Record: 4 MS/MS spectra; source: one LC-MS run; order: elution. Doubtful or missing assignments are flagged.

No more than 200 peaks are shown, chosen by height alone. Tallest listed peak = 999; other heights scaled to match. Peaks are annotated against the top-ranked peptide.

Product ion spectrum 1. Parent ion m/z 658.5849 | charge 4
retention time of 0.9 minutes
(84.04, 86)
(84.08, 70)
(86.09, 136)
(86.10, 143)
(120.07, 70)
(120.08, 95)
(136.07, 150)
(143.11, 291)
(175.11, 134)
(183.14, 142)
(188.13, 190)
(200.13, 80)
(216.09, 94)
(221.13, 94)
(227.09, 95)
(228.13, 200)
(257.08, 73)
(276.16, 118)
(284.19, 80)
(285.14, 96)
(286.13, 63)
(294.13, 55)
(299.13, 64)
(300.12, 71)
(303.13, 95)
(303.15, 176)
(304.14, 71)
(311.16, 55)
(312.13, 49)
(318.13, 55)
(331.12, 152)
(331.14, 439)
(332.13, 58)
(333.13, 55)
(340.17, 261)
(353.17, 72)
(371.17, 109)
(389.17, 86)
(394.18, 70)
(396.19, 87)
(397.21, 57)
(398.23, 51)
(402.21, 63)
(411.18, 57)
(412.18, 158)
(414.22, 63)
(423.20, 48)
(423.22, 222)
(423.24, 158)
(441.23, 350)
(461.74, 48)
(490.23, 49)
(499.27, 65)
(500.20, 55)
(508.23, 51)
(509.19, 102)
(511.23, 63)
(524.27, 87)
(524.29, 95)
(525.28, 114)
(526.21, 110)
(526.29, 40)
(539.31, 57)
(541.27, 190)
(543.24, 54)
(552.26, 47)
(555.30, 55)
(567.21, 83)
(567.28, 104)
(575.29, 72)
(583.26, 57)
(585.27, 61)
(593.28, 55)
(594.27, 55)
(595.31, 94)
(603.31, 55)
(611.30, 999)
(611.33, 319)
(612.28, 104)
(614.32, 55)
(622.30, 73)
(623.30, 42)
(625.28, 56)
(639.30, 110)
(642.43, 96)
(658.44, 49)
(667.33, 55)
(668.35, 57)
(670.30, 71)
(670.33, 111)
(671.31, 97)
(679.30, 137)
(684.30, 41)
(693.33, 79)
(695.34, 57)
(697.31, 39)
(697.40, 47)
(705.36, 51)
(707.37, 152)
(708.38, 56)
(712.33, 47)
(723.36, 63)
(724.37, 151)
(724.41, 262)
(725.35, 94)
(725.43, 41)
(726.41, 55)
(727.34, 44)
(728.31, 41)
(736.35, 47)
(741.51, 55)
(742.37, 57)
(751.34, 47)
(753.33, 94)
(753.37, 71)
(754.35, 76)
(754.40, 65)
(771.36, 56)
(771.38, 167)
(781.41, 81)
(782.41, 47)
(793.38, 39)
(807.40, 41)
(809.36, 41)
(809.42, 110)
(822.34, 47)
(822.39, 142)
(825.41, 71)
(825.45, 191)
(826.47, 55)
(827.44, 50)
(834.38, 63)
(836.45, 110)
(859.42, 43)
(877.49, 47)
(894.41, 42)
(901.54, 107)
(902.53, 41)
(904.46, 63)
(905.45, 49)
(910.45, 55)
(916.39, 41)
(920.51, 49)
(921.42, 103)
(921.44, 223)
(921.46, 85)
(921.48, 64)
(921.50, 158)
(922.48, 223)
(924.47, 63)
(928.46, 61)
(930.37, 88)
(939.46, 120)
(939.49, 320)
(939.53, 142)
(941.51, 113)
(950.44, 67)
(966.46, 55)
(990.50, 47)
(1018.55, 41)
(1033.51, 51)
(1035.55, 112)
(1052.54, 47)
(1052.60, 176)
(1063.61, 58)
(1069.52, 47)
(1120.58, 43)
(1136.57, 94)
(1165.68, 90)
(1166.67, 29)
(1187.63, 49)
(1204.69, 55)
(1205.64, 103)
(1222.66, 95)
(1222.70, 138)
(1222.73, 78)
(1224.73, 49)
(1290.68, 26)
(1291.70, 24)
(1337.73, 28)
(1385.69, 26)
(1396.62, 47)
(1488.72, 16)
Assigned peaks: 423.24 [y3] | 524.29 [y4] | 611.33 [y5] | 724.41 [y6] | 825.45 [y7] | 939.49 [y8] | 1052.60 [y9] | 1165.68 [y10] | 1222.70 [y11] | 541.27 [b4] | 670.33 [b5] | 771.38 [b6] | 707.37 [y6-NH3] | 921.48 [y8-H2O] | 461.74 [y8-NH3++] | 1035.55 [y9-NH3] | 1204.69 [y11-H2O] | 1205.64 [y11-NH3] | 809.42 [y15-NH3++] | 922.48 [y17-NH3++] | 753.37 [b6-H2O] | 303.15 [a2] | 667.33 [int(PIETPE)] | 86.10 [immonium L/I] | 120.08 [immonium F] | 708.38 [y6-NH3 isotope]
Candidates: {"(cam)-IC(cam)PIETPEGQNIGLINTLSTFTR": "unlikely", "(cam)-IC(cam)PIETPEGQNIGLLNTLSTFTR": "unlikely"}
I/L variants: identical fragment masses.
Neutral mass: 2630.310 Da

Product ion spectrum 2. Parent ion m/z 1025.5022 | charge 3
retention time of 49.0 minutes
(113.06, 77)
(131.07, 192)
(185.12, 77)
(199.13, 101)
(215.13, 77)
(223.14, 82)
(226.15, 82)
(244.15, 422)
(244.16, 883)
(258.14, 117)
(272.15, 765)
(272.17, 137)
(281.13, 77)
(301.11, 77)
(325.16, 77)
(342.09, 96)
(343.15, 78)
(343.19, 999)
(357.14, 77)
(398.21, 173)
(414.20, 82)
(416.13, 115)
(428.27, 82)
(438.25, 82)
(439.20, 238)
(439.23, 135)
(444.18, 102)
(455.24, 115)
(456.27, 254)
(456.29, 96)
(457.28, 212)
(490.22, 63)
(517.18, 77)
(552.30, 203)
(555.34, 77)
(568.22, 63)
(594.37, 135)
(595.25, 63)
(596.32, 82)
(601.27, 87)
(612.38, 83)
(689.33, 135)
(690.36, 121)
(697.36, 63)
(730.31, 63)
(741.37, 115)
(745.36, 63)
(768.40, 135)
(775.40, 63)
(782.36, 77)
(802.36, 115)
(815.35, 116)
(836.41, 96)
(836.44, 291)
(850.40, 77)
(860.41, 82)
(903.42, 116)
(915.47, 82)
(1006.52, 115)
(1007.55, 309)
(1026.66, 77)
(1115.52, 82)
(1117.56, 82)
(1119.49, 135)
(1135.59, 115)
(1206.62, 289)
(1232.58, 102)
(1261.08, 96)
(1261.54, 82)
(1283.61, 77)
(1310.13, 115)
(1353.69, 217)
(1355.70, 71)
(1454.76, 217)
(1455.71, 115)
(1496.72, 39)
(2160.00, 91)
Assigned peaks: 552.30 [y4] | 836.44 [y6] | 1006.52 [y8] | 1135.59 [y9] | 1206.62 [y10] | 1353.69 [y11] | 1454.76 [y12] | 1310.13 [y23++] | 272.17 [b2] | 343.19 [b3] | 456.29 [b4] | 555.34 [b5] | 612.38 [b6] | 258.14 [y2-H2O] | 1117.56 [y9-H2O] | 2160.00 [y18-H2O] | 594.37 [b6-H2O] | 1007.55 [b10-H2O] | 1455.71 [b26-H2O++] | 301.11 [int(GDQ)] | 455.24 [int(GIFH)]
Candidates: {"(cam)-TIALVGLGDQDTYSETFAEGIFHIYEK": "unlikely"}
Neutral mass: 3073.485 Da

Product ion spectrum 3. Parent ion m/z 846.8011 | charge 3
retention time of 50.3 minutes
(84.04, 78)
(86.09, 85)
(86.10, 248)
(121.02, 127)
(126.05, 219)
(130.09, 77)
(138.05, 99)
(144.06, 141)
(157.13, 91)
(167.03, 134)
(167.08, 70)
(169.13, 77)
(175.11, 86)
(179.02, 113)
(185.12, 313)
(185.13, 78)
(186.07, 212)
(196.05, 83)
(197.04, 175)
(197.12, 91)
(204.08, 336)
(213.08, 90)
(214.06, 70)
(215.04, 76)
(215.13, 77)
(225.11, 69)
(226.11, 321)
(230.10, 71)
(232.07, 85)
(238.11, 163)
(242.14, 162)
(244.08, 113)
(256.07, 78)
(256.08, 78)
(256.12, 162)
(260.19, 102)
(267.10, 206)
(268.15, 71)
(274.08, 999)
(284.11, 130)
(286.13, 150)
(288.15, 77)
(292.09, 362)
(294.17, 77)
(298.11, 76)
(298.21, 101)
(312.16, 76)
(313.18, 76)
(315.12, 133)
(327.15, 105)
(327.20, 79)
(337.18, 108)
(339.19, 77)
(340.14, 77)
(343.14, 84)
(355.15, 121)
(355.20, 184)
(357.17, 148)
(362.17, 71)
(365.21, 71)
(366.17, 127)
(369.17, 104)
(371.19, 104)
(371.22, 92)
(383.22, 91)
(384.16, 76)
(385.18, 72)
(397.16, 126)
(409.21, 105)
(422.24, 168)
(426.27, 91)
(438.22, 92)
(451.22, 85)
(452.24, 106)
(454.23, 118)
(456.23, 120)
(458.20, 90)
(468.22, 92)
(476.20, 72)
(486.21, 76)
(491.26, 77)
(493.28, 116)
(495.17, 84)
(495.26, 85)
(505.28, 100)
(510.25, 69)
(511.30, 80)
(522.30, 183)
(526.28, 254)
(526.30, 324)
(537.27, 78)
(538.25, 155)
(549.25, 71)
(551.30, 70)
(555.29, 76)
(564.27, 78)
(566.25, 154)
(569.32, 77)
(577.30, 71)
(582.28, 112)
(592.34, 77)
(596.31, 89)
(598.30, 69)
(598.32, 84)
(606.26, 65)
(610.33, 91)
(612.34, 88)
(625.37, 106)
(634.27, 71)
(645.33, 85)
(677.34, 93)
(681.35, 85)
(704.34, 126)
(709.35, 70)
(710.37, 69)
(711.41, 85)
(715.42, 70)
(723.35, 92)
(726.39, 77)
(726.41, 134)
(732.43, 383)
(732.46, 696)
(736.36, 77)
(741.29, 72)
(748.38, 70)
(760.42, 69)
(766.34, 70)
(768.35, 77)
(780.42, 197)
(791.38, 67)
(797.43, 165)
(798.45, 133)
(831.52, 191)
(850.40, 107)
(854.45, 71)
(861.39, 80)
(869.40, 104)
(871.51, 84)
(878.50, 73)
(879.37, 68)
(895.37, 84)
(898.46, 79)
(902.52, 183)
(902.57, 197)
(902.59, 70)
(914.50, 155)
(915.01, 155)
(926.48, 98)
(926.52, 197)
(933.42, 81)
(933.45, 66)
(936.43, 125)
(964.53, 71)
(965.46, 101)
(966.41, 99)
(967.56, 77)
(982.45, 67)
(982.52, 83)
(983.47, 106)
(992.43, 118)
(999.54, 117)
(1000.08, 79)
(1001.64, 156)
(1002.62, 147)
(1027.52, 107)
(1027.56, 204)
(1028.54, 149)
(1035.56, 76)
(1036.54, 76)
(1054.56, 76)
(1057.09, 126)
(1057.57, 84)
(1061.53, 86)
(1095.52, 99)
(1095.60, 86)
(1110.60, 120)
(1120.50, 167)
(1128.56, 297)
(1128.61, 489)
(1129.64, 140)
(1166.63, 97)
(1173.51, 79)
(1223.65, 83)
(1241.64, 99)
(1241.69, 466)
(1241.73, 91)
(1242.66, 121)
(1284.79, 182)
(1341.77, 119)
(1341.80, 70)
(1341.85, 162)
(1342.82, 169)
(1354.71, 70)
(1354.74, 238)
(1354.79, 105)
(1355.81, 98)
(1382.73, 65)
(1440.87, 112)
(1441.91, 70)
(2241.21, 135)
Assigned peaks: 526.30 [y4] | 625.37 [y5] | 726.41 [y6] | 926.48 [y8] | 1027.56 [y9] | 1128.61 [y10] | 1241.69 [y11] | 1354.74 [y12] | 914.50 [y17++] | 999.54 [y19++] | 1057.09 [y20++] | 2241.21 [y21] | 185.13 [b2] | 426.27 [b4] | 612.34 [b6] | 711.41 [b7] | 798.45 [b8] | 130.09 [y1-NH3] | 355.20 [y6-NH3++] | 1110.60 [y10-H2O] | 1223.65 [y11-H2O] | 780.42 [b8-H2O] | 1054.56 [b11-NH3] | 1166.63 [b12-H2O] | 86.10 [immonium L/I]
Candidates: {"IALQN(deam)AVSVSSLLLTTEATVHEIK": "probable"}
Precursor error: -5.4 ppm; Intensity explained: 17%; Backbone bonds with an ion: 15 of 23; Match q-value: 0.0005; Protein's organism: Helicobacter pylori; Neutral mass: 2537.381 Da; Stretches of unproven order: I1-A2, V9-L12, E17-A18, H21-K24

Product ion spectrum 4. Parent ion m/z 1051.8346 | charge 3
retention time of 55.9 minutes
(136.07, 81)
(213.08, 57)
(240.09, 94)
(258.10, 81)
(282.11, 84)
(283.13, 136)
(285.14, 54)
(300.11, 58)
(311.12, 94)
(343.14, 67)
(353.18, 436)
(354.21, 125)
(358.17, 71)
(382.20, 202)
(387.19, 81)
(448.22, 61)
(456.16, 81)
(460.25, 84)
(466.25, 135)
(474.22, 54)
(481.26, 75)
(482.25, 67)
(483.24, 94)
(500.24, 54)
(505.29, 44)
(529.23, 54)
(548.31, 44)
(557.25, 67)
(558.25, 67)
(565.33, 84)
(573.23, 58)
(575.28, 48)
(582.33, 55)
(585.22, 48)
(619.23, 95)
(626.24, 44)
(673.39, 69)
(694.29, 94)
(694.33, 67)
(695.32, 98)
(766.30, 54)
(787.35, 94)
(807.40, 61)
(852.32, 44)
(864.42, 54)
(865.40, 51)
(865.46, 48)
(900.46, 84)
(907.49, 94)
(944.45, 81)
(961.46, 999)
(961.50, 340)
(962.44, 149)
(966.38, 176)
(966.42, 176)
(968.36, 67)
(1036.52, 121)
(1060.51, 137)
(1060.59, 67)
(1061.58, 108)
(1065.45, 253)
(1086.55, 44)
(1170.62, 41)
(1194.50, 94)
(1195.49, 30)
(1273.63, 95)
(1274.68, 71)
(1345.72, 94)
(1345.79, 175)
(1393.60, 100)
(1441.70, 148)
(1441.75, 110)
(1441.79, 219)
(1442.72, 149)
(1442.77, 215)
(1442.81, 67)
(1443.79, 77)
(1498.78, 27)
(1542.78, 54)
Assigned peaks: 387.19 [y3] | 474.22 [y4] | 807.40 [y7] | 864.42 [y8] | 961.46 [y9] | 1273.63 [y12] | 1441.75 [y14] | 1542.78 [y15] | 619.23 [b5] | 766.30 [b6] | 966.38 [b8] | 1065.45 [b9] | 1194.50 [b10] | 1393.60 [b12] | 944.45 [y9-NH3] | 1036.52 [y20-NH3++]
Candidates: {"N(deam)PENYFAEVEQAAFTPANVVPGIGYSPDR": "possible", "NPEN(deam)YFAEVEQAAFTPANVVPGIGYSPDR": "unlikely"}
Localization is not certain.
Protein's organism: Helicobacter pylori; Neutral mass: 3152.482 Da

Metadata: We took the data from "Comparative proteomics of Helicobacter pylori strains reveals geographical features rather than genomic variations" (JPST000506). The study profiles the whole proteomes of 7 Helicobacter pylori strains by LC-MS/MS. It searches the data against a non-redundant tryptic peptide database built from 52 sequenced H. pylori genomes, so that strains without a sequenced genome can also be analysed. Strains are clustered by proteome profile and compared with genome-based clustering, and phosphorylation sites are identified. Sample conditions: organism: Helicobacter pylori. The digestion used trypsin.